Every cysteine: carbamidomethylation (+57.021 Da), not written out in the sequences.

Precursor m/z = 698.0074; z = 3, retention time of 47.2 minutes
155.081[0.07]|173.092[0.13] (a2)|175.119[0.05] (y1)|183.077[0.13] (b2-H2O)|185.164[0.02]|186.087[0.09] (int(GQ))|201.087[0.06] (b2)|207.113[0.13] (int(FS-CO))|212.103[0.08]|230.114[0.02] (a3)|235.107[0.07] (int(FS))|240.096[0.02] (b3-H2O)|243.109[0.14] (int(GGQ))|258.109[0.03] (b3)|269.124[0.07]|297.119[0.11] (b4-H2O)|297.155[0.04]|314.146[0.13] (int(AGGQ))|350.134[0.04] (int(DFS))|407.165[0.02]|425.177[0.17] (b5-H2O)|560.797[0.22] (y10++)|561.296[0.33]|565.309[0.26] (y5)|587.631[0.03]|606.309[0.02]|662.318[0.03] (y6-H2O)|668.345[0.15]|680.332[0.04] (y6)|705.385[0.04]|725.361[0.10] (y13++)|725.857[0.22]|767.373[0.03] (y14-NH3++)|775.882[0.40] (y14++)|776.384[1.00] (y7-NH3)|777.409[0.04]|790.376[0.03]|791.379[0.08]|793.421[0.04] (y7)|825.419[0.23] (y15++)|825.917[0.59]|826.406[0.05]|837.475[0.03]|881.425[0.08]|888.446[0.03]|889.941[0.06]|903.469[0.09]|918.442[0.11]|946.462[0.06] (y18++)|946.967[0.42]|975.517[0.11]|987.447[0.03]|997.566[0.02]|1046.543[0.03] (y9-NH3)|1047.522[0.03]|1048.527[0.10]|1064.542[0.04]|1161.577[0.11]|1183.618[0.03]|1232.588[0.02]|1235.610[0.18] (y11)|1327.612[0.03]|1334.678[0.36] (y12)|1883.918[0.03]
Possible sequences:
1. EAGGQVTDVN[+0.9840]GNRLDFSVGR [85%]
2. EAGGQVTDVNGN[+0.9840]RLDFSVGR [10%]
Chemical formula: C86H138N28O33
Calculated monoisotopic mass: 2090.9981 Da
Share of listed intensity explained: 57%
Bond coverage: 12 of 19
Observed mass: 2091.000 Da

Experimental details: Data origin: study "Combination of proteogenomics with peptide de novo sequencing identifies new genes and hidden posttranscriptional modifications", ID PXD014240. Sample: Sordaria macrospora. The sample: strain: R19027 (wild type); genotype: wild type; genome: PRJNA391581; material: mycelium; time: 7 days; medium: BMM liquid medium; method: trypsin digestion, pH 8. The protease here was trypsin.